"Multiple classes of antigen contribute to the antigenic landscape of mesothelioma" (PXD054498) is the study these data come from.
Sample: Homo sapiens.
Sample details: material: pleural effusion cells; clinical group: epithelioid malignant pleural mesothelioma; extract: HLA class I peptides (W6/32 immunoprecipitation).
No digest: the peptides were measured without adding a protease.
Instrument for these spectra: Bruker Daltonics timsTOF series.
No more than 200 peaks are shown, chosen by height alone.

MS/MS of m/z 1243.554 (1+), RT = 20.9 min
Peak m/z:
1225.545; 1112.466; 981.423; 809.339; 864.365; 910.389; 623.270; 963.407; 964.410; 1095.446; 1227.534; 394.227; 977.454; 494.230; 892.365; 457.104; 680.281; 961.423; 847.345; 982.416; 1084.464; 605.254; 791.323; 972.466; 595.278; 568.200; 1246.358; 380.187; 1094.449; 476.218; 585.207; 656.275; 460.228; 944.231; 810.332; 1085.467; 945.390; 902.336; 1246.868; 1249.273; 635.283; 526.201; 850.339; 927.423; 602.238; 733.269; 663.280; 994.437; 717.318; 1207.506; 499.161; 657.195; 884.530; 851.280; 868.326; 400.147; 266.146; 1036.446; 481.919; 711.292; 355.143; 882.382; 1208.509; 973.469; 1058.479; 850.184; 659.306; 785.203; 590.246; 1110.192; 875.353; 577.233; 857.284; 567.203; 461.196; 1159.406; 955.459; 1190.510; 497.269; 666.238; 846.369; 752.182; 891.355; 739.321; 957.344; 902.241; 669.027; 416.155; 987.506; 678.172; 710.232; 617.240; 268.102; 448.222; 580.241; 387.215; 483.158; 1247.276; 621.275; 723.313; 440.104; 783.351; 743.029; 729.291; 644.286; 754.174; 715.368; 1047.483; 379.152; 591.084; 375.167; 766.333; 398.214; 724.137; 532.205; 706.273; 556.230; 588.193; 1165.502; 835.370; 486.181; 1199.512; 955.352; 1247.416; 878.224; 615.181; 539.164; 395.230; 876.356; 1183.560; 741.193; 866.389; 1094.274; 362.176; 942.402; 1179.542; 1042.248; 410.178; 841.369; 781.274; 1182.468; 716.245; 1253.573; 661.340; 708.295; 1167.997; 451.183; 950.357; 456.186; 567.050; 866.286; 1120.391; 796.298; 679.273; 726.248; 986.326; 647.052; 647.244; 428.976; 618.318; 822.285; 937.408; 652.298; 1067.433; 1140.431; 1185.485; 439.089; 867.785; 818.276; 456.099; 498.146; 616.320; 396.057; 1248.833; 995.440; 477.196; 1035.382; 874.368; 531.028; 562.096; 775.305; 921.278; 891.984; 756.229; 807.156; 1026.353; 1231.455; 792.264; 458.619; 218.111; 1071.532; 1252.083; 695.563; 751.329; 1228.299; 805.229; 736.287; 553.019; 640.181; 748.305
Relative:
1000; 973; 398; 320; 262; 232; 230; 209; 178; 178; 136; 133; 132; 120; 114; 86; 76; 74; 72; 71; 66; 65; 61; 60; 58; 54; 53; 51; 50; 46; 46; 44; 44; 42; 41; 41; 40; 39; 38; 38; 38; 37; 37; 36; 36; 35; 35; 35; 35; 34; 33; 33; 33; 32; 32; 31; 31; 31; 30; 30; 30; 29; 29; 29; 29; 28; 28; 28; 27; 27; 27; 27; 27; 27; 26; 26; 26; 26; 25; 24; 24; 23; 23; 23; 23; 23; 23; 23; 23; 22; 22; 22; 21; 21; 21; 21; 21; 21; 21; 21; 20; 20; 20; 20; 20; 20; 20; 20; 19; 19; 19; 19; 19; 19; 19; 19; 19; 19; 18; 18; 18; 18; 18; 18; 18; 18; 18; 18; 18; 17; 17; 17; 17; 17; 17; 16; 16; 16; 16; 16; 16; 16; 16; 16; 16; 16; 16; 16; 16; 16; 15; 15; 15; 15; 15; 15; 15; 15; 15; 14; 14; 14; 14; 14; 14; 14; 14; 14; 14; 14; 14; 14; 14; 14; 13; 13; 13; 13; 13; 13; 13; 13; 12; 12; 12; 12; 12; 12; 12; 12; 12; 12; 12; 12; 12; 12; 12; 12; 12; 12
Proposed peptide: EHINEGETAML (near certain)
Modifications: none; Molecular formula: C51H82N14O20S; Theoretical neutral mass: 1242.5551 Da; Share of listed intensity explained: 56%; Cleavages seen: 9 of 10; Organism: Homo sapiens; Observed mass: 1242.547 Da; Residues the ladder does not order: E1-H2
Peak annotations: 621.275 -> y6; 864.365 -> y8; 977.454 -> y9; 380.187 -> b3; 494.230 -> b4; 623.270 -> b5; 680.281 -> b6; 809.339 -> b7; 910.389 -> b8; 981.423 -> b9; 1112.466 -> b10; 846.369 -> y8-H2O; 847.345 -> y8-NH3; 605.254 -> b5-H2O; 663.280 -> b6-NH3; 791.323 -> b7-H2O; 892.365 -> b8-H2O; 963.407 -> b9-H2O; 1094.449 -> b10-H2O; 1095.446 -> b10-NH3; 595.278 -> a5; 652.298 -> a6; 882.382 -> a8; 1084.464 -> a10; 1225.545 -> precursor-H2O; 810.332 -> b7 M+1; 964.410 -> b9-H2O M+1; 982.416 -> b9 M+1; 1085.467 -> a10 M+1